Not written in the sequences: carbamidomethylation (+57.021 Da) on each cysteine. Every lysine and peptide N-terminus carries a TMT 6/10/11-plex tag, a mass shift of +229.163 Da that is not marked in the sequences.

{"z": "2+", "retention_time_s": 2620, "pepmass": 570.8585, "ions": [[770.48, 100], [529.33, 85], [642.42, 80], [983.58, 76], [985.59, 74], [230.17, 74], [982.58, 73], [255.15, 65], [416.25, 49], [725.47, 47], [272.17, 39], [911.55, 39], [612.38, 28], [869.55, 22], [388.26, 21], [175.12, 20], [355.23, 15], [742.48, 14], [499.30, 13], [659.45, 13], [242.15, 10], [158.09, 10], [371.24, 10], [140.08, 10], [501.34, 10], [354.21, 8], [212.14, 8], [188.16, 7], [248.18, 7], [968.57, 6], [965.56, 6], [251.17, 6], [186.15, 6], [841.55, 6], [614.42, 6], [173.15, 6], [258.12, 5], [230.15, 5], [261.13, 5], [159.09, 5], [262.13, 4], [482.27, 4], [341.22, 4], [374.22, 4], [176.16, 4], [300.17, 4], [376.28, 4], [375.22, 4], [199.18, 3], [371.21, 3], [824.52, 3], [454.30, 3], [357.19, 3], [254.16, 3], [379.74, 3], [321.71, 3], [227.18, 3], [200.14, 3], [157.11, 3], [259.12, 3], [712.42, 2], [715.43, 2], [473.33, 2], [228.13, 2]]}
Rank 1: WIIQVPR
Confidence: confident, 99%
Modified residues: only the fixed ones
Error: +0.6 ppm
Protein: AMP deaminase 3 (Ampd3, O09178)
Residues: 467-473
Taxon: Rattus norvegicus
Measured neutral mass: 1139.702 Da
Residues whose order the peaks leave open: none
Peaks accounted for: [(157.11, "y1-H2O"), (158.09, "y1-NH3"), (159.09, "W immonium"), (175.12, "y1"), (199.18, "int II-CO"), (200.14, "int QV-CO"), (227.18, "int II"), (228.13, "int QV"), (230.17, "intact tag"), (242.15, "int IQ"), (254.16, "y2-H2O"), (255.15, "y2-NH3"), (272.17, "y2"), (341.22, "int IQV"), (354.21, "y3-NH3"), (355.23, "int IIQ"), (371.24, "y3"), (388.26, "a1"), (416.25, "b1"), (454.30, "int IIQV"), (482.27, "y4-NH3"), (499.30, "y4"), (501.34, "a2"), (529.33, "b2"), (612.38, "y5"), (614.42, "a3"), (642.42, "b3"), (725.47, "y6"), (742.48, "a4"), (770.48, "b4"), (841.55, "a5"), (869.55, "b5")]

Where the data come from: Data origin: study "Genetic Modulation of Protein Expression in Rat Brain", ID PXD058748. The specimen is from Rattus norvegicus. Sample details: material: whole brain. The peptides result from digestion with trypsin. Which instrument and fragmentation? Orbitrap Fusion and HCD.